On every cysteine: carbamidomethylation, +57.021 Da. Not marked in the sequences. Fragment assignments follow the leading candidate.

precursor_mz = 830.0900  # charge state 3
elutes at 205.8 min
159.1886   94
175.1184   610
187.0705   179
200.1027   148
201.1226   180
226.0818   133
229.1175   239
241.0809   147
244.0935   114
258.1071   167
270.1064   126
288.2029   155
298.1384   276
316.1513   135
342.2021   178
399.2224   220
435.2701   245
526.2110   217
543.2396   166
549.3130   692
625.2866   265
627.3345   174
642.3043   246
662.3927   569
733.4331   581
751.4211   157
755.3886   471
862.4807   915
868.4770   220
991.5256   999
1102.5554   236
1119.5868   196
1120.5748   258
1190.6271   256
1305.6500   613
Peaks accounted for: y1 +R 175.1184; y2 +I 288.2029; y3 +F 435.2701; y4 +N 549.3130; y5 +L 662.3927; y6 +A 733.4331; y7 +E 862.4807; y8 +E 991.5256; y9 +Q 1119.5868; y10 +A 1190.6271; y11 +D 1305.6500; b2 +QD 244.0935; b5 +IGE 543.2396; b6 +V 642.3043; b7 +L 755.3886; b8 +I 868.4770; y9-NH3 1102.5554; b2-H2O 226.0818; b5-NH3 526.2110; b6-NH3 625.2866; internal-GE 187.0705; internal-AQ 200.1027; internal-SI 201.1226; internal-DI 229.1175; internal-QE 258.1071; internal-IDS-H2O 298.1384; internal-IDS 316.1513; internal-EVL 342.2021; internal-IGEV 399.2224
Best candidate: QDIGEVLIDSIDAQEEALNFIR (confident, 99%)
Mods: none
Mass error: -0.5 ppm
Source protein: Ribonuclease E (rne, Q9HZM8)
Residues: 222-243
Measured neutral mass: 2487.248 Da
Order taken from the database: Q1-D2, I3-E5, D9-I11

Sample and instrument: organism=Pseudomonas aeruginosa PAO1. Sample conditions: material: cells; medium: M9 minimal medium; time: 16 h (mid-log phase). enzyme=trypsin. Run on Q Exactive.